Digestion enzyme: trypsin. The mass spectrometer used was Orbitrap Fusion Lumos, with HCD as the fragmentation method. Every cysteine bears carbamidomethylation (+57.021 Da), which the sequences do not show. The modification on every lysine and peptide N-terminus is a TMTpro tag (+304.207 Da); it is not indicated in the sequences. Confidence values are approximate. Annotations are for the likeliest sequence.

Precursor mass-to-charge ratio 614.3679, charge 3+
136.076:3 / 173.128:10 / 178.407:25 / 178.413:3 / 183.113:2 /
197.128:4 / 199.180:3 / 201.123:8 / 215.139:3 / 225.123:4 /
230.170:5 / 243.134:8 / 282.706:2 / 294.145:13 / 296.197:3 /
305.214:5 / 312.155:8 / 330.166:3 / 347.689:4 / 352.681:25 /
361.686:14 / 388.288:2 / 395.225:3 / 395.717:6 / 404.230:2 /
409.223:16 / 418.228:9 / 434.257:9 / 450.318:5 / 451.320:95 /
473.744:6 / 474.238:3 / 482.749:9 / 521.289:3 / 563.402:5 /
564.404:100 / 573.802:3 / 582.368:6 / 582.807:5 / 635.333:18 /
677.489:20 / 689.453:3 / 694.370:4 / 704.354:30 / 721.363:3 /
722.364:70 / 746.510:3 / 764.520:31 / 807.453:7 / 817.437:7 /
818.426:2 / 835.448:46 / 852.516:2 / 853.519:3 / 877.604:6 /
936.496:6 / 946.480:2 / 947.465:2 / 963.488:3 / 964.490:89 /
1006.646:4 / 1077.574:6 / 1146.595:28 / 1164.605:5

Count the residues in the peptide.
Peptide length = 11 residues.

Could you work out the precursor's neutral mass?
It is 1840.082 Da, since (m/z − 1.00728) × 3 gives that value.

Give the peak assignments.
{"451.32": "y1", "564.40": "y2", "282.71": "y2++", "677.49": "y3", "764.52": "y4", "877.60": "y5", "1006.65": "y6", "434.26": "b1", "521.29": "b2", "635.33": "b3", "722.36": "b4", "835.45": "b5", "964.49": "b6", "1077.57": "b7", "1164.61": "b8", "746.51": "y4-H2O", "704.35": "b4-H2O", "817.44": "b5-H2O", "818.43": "b5-NH3", "946.48": "b6-H2O", "947.47": "b6-NH3", "1146.60": "b8-H2O", "694.37": "a4", "807.45": "a5", "936.50": "a6", "173.13": "int. SL-CO", "183.11": "int. SL-H2O", "201.12": "int. SL", "215.14": "int. LE-CO", "225.12": "int. LE-H2O", "243.13": "int. LE", "312.16": "int. SLE-H2O", "330.17": "int. SLE", "305.21": "whole tag"}

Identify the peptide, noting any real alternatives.
ESNSLEISLIK
Posterior probability: 0.99